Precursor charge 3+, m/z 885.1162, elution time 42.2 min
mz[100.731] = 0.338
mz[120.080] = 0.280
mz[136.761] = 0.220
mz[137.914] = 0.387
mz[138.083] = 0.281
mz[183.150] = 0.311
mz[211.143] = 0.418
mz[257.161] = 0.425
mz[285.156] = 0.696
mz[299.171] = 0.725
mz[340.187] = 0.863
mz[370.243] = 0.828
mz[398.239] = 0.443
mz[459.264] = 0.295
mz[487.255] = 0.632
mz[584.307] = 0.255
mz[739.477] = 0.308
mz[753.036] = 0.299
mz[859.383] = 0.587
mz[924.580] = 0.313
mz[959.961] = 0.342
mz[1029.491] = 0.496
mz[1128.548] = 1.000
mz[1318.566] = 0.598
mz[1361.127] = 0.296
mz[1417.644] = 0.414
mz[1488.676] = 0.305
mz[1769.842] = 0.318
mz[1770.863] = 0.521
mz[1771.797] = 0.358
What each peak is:
* 859.383 = y8
* 1029.491 = y10
* 1318.566 = y12
* 1417.644 = y13
* 1488.676 = y14
* 1769.842 = y17
* 1128.548 = y21²⁺
* 299.171 = b4
* 398.239 = b5
* 370.243 = a5
* 285.156 = internal-AGGV
* 340.187 = internal-PLE
* 487.255 = internal-PLEF
* 584.307 = internal-PLEFP
* 120.080 = F immonium
Call: LAGGVPLEFPAIAVC(+71.04)DGIAMGHQGMK (40%); alternatively another sequence or form (60%)

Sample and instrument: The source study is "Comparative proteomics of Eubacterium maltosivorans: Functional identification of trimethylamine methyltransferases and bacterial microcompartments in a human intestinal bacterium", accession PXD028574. The material is from Eubacterium maltosivorans. The sample: material: cells; medium: basal medium with 2.5 g/L peptone and 2.5 g/L yeast extract; time: late exponential phase. Protein digestion was performed with trypsin. Acquired on Orbitrap Exploris 480 with HCD.